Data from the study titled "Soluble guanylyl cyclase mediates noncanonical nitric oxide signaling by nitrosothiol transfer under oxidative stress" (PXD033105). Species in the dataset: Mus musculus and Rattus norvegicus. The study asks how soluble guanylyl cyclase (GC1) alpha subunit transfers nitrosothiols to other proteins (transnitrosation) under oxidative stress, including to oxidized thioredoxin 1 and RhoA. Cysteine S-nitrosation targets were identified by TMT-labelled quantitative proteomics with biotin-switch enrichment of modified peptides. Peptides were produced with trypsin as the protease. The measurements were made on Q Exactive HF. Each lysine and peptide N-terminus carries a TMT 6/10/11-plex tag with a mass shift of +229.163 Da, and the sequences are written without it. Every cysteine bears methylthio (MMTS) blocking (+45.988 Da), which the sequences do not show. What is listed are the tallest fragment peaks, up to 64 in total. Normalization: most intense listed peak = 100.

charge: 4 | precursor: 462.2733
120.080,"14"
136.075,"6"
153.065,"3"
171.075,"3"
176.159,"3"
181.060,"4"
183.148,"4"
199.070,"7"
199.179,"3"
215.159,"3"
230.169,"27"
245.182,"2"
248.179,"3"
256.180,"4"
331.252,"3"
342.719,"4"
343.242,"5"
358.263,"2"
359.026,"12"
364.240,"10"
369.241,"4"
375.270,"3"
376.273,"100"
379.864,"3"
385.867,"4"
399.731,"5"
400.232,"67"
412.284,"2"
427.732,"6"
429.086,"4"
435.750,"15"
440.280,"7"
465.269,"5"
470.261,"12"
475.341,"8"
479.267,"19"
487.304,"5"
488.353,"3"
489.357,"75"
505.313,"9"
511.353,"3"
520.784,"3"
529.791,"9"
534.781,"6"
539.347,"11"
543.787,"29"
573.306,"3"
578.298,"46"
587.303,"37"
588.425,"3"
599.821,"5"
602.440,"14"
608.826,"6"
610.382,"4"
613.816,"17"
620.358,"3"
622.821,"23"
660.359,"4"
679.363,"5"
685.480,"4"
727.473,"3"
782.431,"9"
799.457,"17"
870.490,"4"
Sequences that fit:
  RAVAGDASESALLK, 99%
Calculated mass: 1845.0726 Da; Mass error: -4.6 ppm; Intensity explained: 74%; Bond coverage: 9 of 13; Neutral mass: 1845.064 Da; Order taken from the database: R1-G5
Fragment annotation: 230.17 [whole tag], 245.18 [y2++], 342.72 [b5++], 358.26 [y1-H2O+], 376.27 [y1+], 400.23 [b6++], 435.75 [b7++], 440.28 [b2-NH3+], 470.26 [b8-H2O++], 479.27 [b8++], 489.36 [y2+], 534.78 [b9-H2O++], 539.35 [b3-NH3+], 543.79 [b9++], 578.30 [b10-H2O++], 587.30 [b10++], 602.44 [y3+], 610.38 [b4-NH3+], 613.82 [b11-H2O++], 622.82 [b11++], 679.36 [b12++], 782.43 [b6-NH3+], 799.46 [b6+], 870.49 [b7+]